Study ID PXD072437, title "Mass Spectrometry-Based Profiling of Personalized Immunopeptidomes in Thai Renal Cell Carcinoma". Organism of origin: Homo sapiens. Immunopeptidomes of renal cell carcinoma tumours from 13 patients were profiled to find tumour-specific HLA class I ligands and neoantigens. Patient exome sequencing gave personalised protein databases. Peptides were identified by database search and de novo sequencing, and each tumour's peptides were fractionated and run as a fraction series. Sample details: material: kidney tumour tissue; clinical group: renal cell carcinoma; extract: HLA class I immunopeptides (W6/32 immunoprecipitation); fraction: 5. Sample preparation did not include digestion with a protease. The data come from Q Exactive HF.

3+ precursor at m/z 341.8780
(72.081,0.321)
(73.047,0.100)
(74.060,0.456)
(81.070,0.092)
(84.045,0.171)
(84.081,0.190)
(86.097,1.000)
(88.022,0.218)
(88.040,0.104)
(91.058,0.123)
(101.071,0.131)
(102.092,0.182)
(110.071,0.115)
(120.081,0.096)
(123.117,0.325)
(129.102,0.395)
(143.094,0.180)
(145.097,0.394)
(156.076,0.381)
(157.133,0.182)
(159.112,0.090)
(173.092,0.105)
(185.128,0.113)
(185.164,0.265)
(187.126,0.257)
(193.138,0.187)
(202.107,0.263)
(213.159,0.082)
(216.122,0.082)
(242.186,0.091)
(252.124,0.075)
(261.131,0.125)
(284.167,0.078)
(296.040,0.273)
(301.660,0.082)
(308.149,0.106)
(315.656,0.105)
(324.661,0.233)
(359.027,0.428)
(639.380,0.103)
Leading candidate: TALVELLKH (prob. 90%)
Molecular formula: C47H82N12O13
Monoisotopic mass: 1022.6124 Da
Mass error: -0.3 ppm
Bond coverage: 4 of 8
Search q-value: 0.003
Source protein: Albumin (ALB, P02769)
Species: Bos taurus
Precursor neutral mass: 1022.612 Da
Order not shown by the fragments: T1-A2, L3-V4, E5-L7
Fragment annotation:
72.08: immonium V
74.06: a1
84.05: immonium E-H2O
84.08: immonium K-NH3
86.10: immonium L/I
110.07: immonium H
145.10: a2
156.08: y1
173.09: b2
284.17: y2
639.38: y5